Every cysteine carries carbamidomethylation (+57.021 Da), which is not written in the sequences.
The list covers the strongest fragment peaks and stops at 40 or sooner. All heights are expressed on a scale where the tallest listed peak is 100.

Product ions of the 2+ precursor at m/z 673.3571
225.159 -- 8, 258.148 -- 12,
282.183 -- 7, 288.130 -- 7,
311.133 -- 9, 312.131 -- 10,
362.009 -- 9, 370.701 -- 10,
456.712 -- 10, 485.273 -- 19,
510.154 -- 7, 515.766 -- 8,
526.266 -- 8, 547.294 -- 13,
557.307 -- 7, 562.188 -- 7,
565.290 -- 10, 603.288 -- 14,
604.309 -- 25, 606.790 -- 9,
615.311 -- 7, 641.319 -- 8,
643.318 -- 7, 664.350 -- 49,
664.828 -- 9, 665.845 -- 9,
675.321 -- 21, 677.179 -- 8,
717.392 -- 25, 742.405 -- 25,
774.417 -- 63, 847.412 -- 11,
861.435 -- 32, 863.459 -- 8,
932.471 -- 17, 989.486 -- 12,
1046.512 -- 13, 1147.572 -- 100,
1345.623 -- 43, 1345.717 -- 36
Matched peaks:
547.294 y5
604.309 y6 +G
717.392 y7 +L
774.417 y8 +G
861.435 y9 +S
932.471 y10 +A
989.486 y11 +G
1046.512 y12 +G
1147.572 y13 +T
485.273 b6
742.405 b9 +SGL
565.290 y13-H2O++
615.311 y14-NH3++
282.183 b3-H2O
664.350 precursor-H2O++
1345.717 precursor
Match: VVTGGASGLGEATAR
Match confidence: near certain
Molecular formula: C55H96N18O21
Calculated mass: 1344.6997 Da
Explained intensity: 64%
Bond coverage: 9 of 14
Species: Caulobacter vibrioides
Measured neutral mass: 1344.700 Da
Peptide ends: one end was not made by the enzyme
Order not fixed by the main ion series: E11-R15

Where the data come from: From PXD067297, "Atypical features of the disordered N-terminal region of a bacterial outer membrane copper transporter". Sampled organism(s): Caulobacter vibrioides NA1000. The sample: strain: NA1000; medium: PYE. The protease here was trypsin. What were the spectra measured on? timsTOF Pro.